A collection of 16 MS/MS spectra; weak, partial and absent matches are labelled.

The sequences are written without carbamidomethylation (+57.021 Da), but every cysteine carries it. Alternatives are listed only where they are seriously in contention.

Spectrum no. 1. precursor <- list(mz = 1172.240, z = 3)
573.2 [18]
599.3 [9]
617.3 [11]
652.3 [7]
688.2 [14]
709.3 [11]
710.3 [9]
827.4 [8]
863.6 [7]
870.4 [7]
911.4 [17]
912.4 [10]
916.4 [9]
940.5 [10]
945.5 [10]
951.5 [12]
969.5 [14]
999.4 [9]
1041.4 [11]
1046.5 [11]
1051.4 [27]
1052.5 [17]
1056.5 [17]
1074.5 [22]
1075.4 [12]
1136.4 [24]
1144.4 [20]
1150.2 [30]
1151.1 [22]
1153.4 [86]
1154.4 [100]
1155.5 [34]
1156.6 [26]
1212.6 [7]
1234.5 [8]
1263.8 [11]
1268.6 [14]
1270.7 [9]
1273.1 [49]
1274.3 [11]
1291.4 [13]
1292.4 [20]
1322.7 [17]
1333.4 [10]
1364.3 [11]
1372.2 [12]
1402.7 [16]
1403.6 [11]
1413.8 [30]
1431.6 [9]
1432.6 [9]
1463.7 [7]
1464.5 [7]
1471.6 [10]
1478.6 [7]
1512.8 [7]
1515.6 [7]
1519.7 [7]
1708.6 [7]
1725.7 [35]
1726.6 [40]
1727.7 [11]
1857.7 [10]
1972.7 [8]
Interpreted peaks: y5 = 573.2, y6 = 688.2, b8 = 870.4, y8 = 916.4, b9-H2O or y18-H2O++ = 951.5, b9 = 969.5, b19++ = 999.4, y20++ = 1074.5, b11 = 1153.4, y24++ = 1273.1, y25++ = 1322.7, y12 = 1333.4, b26++ = 1364.3, y26++ = 1372.2, b27++ = 1413.8, b14-H2O = 1463.7, b14-NH3 = 1464.5, b28++ = 1471.6, y28++ = 1478.6, y29-H2O++ = 1512.8, b29++ = 1519.7
Top hit: QETISLVVVPSNVDIATTEALSMAQEVDPEGDR with an M+1 precursor, probability 85%; else QETISLVVVPSN(+0.98)VDIATTEALSMAQEVDPEGDR, probability 5%
PTMs: none
Intensity explained: 34%
Bond coverage: 13 of 32
Organism: Homo sapiens

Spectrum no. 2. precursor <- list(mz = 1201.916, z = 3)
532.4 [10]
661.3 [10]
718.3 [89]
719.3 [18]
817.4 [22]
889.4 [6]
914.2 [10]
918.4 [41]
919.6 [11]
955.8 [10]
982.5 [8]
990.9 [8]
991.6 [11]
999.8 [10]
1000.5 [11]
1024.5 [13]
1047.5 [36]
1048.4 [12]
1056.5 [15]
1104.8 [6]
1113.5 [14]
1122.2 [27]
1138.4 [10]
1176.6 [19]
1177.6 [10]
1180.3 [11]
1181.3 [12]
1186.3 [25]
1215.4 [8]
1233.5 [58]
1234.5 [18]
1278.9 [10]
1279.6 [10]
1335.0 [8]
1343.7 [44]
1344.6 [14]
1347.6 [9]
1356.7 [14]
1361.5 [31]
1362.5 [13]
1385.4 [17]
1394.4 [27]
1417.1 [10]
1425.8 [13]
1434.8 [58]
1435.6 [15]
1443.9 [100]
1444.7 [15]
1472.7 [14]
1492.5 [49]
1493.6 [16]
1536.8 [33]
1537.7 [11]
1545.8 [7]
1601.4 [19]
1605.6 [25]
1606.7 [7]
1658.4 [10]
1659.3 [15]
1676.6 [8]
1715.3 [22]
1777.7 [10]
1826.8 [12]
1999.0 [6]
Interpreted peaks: -
Top hit: no confident match

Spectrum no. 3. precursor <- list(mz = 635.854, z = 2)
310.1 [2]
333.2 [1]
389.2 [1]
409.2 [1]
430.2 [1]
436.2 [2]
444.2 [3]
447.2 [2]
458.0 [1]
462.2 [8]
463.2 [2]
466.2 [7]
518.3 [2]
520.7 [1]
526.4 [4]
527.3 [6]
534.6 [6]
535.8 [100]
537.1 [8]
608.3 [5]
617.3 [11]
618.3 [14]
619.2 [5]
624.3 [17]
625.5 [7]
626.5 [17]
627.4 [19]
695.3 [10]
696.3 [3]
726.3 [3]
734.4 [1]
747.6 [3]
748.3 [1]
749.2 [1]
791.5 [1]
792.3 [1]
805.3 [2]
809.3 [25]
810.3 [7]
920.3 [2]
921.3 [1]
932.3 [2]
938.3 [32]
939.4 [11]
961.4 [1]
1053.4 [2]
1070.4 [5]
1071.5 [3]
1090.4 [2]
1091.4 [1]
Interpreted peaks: y2 = 310.1, y3 = 409.2, b4-H2O = 444.2, b4 = 462.2, b4 isotope = 463.2, y4 = 466.2, y10++ = 535.8, y6 = 624.3, precursor-H2O++ = 626.5, y7 = 695.3, y7 isotope = 696.3, b8 = 805.3, y8 = 809.3, y8 isotope = 810.3, y9-H2O = 920.3, y9 = 938.3, y9 isotope = 939.4, b10 = 961.4, y10 = 1070.4, y10 isotope = 1071.5
Top hit: SIK(+4.03)ENASAGVER(+6.02), probability 99%
PTMs: a SILAC label on K3 and a heavy SILAC label on R12
Intensity explained: 69%
Bond coverage: 8 of 11
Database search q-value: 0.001
Organism: Homo sapiens

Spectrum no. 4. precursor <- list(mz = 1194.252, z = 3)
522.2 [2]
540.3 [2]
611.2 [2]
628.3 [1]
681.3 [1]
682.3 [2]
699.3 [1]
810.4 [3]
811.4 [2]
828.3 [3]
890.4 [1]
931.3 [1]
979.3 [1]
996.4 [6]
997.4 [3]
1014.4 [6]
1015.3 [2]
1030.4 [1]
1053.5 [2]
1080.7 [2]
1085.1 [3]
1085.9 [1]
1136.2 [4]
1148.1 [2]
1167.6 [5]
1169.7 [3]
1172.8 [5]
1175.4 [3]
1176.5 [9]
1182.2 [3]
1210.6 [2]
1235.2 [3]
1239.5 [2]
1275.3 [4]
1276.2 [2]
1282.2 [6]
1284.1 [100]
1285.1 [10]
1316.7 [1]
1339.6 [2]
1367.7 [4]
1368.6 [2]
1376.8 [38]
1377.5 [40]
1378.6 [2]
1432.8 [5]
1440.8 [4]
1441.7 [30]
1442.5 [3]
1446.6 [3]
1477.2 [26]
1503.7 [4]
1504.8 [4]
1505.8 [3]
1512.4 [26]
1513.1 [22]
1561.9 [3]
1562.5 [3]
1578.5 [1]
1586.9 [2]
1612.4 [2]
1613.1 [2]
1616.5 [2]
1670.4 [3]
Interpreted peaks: b6 = 628.3, b7 = 699.3, b8-H2O = 810.4, b8 = 828.3, b9 = 1014.4, b9 isotope = 1015.3, y9 = 1053.5, y18++ = 1136.2, y10 = 1239.5, y21++ = 1284.1, y22++ = 1377.5, y23++ = 1441.7, y24++ = 1477.2, y12 = 1503.7, y12 isotope = 1504.8, y25++ = 1512.4, y28++ = 1670.4
Top hit: QIDTVAAEWPAQTNYLYLTYWGTTHDLTFR(+6.02), probability 99%
PTMs: a heavy SILAC label on R30
Intensity explained: 57%
Bond coverage: 10 of 29
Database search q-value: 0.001
Organism: Homo sapiens

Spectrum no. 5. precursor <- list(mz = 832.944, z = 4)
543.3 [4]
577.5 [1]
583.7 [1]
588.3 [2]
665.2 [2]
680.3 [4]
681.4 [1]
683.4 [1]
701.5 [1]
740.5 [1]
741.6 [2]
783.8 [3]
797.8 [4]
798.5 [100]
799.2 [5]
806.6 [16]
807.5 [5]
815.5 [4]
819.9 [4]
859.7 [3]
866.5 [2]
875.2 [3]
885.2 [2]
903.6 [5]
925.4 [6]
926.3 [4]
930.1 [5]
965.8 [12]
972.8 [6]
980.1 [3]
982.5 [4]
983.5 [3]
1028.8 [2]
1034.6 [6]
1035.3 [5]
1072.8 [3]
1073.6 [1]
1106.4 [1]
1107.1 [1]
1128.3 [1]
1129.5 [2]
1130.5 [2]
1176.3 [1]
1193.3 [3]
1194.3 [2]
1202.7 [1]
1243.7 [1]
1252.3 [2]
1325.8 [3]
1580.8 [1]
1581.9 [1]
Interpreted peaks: y5 = 543.3, y6 = 680.3, y6 isotope = 681.4, y15++ = 806.6, b15++ = 859.7, y16++ = 875.2, y29+++ = 1072.8, b22-H2O++ = 1193.3
Top hit: LNSVQSSER(+10.01)PLFLVHPIEGSTTVFHSLASR(+10.01), probability 90%
PTMs: a heavy SILAC label on R9 and a heavy SILAC label on R30
Intensity explained: 14%
Bond coverage: 5 of 29
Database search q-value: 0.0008
Organism: Homo sapiens

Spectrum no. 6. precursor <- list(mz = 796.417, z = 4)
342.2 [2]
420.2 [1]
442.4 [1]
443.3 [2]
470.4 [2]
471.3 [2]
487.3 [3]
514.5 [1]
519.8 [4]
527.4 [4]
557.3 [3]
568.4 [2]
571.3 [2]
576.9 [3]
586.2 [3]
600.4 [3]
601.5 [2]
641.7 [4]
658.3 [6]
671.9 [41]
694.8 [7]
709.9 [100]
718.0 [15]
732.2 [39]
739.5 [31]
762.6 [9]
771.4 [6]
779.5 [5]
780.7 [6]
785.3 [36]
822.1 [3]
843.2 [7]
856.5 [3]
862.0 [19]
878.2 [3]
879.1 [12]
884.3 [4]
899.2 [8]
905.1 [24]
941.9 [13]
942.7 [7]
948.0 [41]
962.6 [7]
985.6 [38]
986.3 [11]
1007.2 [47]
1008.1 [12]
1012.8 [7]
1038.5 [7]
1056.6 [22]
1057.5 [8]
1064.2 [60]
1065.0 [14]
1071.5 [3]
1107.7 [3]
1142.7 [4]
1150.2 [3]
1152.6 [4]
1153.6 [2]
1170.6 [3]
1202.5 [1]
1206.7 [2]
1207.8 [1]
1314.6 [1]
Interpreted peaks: b3 = 342.2, y3 = 420.2, y4 = 557.3, b5 = 600.4, y5 = 658.3, y17+++ = 671.9, y6 = 771.4, y14++ = 822.1, b15-H2O++ or y22+++ = 862.0, y7 = 884.3, y23+++ = 905.1, y24-H2O+++ = 941.9, y24+++ = 948.0, y25+++ = 985.6, y17++ = 1007.2, y18++ = 1056.6, b9 = 1071.5, b20++ = 1150.2, b10-H2O = 1152.6, b10-H2O isotope = 1153.6, b10 = 1170.6, b21++ = 1206.7
Top hit: DLLEEGK(+114.04)ATVPCLAEKLTSELITHICK, probability 70%; else DLLEEGKATVPCLAEK(+114.04)LTSELITHICK, probability 10%; else anything else, probability 20%
Organism: Homo sapiens

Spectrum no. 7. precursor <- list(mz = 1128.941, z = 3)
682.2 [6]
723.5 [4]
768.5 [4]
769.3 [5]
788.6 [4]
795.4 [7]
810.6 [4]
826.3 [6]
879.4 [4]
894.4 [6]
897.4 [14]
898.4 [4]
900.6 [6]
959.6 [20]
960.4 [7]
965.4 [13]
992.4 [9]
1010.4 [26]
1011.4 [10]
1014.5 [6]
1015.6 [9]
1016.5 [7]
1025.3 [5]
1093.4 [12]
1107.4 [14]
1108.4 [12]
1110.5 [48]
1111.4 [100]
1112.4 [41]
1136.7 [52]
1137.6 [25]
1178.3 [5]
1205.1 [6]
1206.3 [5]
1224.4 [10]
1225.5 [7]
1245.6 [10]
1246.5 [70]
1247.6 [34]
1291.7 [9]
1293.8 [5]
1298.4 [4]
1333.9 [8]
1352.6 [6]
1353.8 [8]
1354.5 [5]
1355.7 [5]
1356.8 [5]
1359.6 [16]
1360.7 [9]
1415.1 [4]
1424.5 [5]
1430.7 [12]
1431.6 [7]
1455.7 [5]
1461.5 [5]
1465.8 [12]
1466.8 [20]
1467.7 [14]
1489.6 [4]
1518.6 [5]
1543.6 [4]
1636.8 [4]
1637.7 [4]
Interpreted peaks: b7 = 768.5, y8-H2O = 826.3, b17++ = 959.6, y19++ = 992.4, y21++ = 1107.4, b20++ = 1136.7, y23++ = 1245.6
Top hit: VLIFPVVQQFTEAFVQALQIPDGPTSDSGFK(+6.02), probability 60%; else anything else, probability 40%

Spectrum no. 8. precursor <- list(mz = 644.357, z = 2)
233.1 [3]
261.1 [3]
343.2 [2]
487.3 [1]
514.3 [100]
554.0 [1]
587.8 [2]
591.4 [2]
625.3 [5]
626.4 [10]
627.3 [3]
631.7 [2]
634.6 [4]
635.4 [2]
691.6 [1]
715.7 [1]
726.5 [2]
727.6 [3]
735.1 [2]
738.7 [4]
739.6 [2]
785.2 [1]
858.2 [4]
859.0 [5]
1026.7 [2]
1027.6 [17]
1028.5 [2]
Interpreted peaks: a2 = 233.1, b2 = 261.1, y9++ = 514.3, y10++ = 587.8, y9 = 1027.6, y9 isotope = 1028.5
Top hit: LFPGFEIETVK(+8.01), probability 75%; else anything else, probability 25%

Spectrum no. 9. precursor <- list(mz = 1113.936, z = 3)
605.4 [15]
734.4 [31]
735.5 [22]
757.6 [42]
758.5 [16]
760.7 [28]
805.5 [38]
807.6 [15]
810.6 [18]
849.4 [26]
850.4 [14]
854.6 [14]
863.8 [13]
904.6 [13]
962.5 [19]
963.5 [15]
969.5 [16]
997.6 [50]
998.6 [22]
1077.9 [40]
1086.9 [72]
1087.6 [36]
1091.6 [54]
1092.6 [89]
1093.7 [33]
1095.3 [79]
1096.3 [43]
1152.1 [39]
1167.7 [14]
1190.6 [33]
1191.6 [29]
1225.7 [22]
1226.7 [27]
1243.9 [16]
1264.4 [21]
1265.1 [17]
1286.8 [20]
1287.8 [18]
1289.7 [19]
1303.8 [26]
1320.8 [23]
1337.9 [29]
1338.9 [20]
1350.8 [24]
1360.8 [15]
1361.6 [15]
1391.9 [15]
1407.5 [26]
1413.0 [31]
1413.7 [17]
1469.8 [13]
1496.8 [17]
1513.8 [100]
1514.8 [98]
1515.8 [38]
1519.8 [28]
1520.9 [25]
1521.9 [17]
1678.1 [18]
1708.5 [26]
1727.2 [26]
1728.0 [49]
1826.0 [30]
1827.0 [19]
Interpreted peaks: -
Top hit: unknown

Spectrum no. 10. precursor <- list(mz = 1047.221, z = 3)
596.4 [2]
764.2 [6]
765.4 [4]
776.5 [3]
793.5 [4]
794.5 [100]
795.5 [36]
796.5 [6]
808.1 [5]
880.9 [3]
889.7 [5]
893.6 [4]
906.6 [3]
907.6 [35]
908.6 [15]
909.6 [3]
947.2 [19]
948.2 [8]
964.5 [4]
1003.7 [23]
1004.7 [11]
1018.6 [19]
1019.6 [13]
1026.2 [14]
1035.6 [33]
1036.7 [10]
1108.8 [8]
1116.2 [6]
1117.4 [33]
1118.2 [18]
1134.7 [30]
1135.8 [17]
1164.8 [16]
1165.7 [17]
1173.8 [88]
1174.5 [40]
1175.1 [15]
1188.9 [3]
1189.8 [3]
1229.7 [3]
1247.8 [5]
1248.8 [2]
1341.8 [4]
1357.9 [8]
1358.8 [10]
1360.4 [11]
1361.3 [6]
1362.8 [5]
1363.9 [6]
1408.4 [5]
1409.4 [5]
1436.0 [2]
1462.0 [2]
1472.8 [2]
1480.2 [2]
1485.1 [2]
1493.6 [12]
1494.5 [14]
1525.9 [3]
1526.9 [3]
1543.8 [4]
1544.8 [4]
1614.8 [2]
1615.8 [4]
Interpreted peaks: y6 = 596.4, y8-H2O = 776.5, y8 = 794.5, y8 isotope = 795.5, b15++ = 808.1, b8 = 893.6, y9 = 907.6, y9 isotope = 908.6, b17++ or y18-H2O++ = 947.2, b9 = 964.5, b18++ = 1003.7, y10-NH3 = 1018.6, y10-NH3 isotope = 1019.6, y10 = 1035.6, y10 isotope = 1036.7, b20++ = 1117.4, y11 = 1134.7, y11 isotope = 1135.8, b21-H2O++ = 1164.8, b21++ = 1173.8, y22++ = 1188.9, y12 = 1247.8, y12 isotope = 1248.8, b25++ = 1357.9, y25++ = 1360.4, y13 = 1362.8, b26++ = 1408.4, b28++ = 1493.6, b14 = 1543.8, b15 = 1614.8
Top hit: AFSDPFVEAEK(+8.01)SNLAYDIVQLPTGLTGIK(+8.01), probability 99%
PTMs: a heavy SILAC label on K11 and a heavy SILAC label on K29
Intensity explained: 69%
Bond coverage: 16 of 28
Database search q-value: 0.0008
Organism: Homo sapiens

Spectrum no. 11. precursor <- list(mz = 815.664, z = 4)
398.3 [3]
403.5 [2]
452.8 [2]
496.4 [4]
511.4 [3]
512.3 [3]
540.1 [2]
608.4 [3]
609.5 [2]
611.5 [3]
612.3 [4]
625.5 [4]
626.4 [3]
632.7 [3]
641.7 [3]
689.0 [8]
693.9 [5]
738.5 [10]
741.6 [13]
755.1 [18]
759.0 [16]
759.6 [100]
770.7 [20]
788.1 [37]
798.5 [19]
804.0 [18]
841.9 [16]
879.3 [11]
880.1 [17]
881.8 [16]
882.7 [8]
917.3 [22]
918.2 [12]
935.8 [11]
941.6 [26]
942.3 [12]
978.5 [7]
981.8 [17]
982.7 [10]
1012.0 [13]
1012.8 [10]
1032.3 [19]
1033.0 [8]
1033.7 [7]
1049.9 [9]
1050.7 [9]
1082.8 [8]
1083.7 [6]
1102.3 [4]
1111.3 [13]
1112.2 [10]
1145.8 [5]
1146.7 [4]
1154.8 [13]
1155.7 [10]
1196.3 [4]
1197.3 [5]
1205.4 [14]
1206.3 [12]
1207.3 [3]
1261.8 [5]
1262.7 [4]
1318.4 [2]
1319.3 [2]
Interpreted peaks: -
Top hit: no confident match

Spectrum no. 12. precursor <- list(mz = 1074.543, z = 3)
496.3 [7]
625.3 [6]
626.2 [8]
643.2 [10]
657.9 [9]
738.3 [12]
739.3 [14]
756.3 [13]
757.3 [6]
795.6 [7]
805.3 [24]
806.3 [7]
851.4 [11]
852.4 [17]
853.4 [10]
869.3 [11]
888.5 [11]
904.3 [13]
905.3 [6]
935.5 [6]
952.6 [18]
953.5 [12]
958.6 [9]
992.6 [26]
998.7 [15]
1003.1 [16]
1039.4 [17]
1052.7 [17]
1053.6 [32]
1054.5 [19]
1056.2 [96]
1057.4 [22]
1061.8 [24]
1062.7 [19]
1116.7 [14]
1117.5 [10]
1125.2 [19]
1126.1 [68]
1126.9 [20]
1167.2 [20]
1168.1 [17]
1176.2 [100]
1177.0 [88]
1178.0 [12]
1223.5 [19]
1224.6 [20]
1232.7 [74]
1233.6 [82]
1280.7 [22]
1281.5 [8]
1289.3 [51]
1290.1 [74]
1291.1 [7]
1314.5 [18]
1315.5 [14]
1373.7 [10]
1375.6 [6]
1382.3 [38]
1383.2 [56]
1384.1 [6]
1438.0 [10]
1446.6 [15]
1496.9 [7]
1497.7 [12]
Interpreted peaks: y4 = 496.3, b5-H2O = 625.3, b5-NH3 = 626.2, b5 = 643.2, b6 = 756.3, b6 isotope = 757.3, y7 = 805.3, y7 isotope = 806.3, b7-H2O = 851.4, b7-NH3 or b16++ = 852.4, b7 = 869.3, y8 = 904.3, y8 isotope = 905.3, b8-H2O = 952.6, b19++ = 1052.7, y23++ = 1233.6, y24++ = 1290.1, y25++ = 1383.2, y27++ = 1497.7
Top hit: INTQWLLTSGTTEAN(+0.98)AWKSTLVGHDTFTK, probability 80%; else anything else, probability 20%

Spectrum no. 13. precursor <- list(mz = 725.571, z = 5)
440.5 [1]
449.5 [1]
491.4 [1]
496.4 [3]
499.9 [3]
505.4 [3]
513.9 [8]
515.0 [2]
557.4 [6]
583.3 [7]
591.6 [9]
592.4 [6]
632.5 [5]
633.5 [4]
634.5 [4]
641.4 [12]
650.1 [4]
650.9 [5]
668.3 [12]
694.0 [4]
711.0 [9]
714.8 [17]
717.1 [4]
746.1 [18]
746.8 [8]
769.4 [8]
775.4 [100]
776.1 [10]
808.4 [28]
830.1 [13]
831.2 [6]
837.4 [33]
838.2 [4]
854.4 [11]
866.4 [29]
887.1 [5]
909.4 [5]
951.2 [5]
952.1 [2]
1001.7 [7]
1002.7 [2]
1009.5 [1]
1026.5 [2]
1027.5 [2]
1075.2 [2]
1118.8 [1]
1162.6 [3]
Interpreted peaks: b9++ = 513.9, b10++ = 557.4, y5 = 632.5, b12-H2O++ = 641.4, a6 = 668.3, b13++ = 694.0, y12++ = 746.1, b9 = 1026.5, b9 isotope = 1027.5
Top hit: LNSHFPSNESSVSSFTEIGIHLNAYFLETSK(+6.02)R(+6.02), probability 90%
PTMs: a heavy SILAC label on K31 and a heavy SILAC label on R32
Intensity explained: 16%
Bond coverage: 5 of 31
Organism: Homo sapiens

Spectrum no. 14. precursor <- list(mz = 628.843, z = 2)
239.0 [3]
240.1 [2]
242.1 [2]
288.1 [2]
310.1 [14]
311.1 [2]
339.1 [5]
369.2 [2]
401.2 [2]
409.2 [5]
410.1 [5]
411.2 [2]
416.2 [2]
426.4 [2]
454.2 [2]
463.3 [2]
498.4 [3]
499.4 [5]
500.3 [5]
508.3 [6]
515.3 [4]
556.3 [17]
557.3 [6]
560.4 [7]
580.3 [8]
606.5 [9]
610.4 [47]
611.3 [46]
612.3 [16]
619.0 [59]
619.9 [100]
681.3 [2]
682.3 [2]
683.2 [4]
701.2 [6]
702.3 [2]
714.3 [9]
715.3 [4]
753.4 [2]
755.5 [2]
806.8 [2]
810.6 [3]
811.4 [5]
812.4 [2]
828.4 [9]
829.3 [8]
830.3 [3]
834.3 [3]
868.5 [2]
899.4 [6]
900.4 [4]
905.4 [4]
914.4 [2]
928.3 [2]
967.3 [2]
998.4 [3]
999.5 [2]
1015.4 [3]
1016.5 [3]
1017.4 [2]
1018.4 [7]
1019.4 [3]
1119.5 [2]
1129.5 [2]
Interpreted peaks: b2 = 239.0, y4 = 556.3, y4 isotope = 557.3, precursor-H2O++ = 619.9, b6-H2O = 683.2, b6 = 701.2, b6 isotope = 702.3, y6 = 834.3, y7 = 905.4, y8 = 1018.4, y8 isotope = 1019.4
Top hit: HTLAYDK(+4.03)GWR(+6.02), probability 35%; else anything else, probability 65%

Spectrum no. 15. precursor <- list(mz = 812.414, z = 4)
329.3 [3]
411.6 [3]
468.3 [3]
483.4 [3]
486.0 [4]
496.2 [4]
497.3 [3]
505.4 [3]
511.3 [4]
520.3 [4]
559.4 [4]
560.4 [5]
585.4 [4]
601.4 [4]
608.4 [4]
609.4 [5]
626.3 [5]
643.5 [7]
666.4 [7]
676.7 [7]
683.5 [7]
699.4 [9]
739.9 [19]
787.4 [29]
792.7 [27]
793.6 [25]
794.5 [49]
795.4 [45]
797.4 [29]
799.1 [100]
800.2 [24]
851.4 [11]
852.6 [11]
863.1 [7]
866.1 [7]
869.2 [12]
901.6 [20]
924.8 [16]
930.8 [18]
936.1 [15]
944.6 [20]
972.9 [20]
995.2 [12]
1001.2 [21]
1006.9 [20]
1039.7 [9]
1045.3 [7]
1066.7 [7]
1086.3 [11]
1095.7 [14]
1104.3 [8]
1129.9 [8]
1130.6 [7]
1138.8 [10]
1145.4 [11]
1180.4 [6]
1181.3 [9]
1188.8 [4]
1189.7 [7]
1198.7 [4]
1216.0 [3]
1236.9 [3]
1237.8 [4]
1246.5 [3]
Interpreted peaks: -
Top hit: no reliable match

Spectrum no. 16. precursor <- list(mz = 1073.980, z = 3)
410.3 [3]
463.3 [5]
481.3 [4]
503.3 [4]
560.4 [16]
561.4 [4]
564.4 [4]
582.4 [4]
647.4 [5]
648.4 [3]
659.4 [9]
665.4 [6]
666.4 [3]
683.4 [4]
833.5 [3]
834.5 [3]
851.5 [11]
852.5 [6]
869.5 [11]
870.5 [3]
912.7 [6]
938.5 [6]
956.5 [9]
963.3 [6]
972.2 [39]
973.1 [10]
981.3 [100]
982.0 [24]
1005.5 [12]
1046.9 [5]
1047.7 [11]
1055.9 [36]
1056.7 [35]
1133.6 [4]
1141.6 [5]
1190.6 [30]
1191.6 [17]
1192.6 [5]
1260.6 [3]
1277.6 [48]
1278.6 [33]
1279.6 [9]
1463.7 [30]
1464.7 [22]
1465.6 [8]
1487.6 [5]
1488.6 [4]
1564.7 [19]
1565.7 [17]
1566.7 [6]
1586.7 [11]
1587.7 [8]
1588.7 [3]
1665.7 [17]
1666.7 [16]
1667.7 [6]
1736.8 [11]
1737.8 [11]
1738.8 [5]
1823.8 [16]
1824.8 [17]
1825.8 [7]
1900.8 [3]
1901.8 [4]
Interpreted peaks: -
Top hit: unassigned

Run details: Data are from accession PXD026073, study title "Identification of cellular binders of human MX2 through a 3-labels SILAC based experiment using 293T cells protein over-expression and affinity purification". Source organism: Homo sapiens. The peptides result from digestion with trypsin. MS instrument: LTQ Orbitrap Velos. Low-resolution MS/MS; allow 0.5 m/z on fragment masses.